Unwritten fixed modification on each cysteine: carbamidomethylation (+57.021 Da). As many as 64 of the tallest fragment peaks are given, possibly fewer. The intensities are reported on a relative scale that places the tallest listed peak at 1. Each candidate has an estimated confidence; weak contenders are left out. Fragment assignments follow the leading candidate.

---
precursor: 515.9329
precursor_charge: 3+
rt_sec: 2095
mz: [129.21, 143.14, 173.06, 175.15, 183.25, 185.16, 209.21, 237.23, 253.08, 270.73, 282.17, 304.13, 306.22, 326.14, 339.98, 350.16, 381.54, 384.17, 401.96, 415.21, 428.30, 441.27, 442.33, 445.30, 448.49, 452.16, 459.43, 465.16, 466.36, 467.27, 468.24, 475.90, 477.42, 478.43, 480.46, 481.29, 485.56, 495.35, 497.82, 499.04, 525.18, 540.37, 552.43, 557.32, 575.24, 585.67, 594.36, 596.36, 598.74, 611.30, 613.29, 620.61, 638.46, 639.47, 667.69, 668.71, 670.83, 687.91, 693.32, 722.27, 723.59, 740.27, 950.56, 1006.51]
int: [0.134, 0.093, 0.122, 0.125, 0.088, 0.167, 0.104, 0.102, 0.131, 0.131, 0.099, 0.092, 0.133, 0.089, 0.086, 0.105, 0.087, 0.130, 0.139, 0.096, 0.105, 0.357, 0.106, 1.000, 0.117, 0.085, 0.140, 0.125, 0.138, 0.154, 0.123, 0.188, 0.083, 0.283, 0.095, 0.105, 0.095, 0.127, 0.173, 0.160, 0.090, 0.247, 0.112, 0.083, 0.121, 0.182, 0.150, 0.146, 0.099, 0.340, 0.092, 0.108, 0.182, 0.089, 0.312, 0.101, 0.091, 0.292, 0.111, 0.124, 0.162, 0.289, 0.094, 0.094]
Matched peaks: 175.15 y1 +R | 304.13 y2 +E | 441.27 y3 +H | 540.37 y4 +V | 270.73 y4++ | 611.30 y5 +A | 306.22 y5++ | 950.56 y8 +PLE | 475.90 y8++ | 598.74 y10++ +DM | 667.69 y11++ +H | 445.30 y11+++ | 350.16 b3 +LVH | 596.36 b5 +DM | 693.32 b6 +P | 1006.51 b9 +LEA | 594.36 y5-NH3 | 459.43 b8-H2O++ | 185.16 a2 | 442.33 y3 iso1
Suggested sequence: LVHDMPLEAVHER - secure, 99%
Modified residues: none; Calculated mass: 1544.7769 Da; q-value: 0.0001; Protein: Glutamate--tRNA ligase 2 (gltX2, A9W982); Taxon: Methylorubrum extorquens; Order taken from the database: L1-V2, D4-M5, L7-E8

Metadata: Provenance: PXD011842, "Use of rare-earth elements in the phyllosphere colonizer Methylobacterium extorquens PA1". Derived from Methylorubrum extorquens PA1. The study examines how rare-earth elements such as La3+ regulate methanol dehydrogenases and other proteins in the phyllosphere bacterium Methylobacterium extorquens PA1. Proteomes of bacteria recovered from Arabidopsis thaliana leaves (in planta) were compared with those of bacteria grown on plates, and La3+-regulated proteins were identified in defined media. Sample details: strain: PA1; material: bacterial cells; setting: in planta (Arabidopsis thaliana phyllosphere). The sample was digested using trypsin. Acquisition details: instrument Orbitrap Fusion, fragmentation HCD. Expect fragment mass errors of up to 0.5 m/z.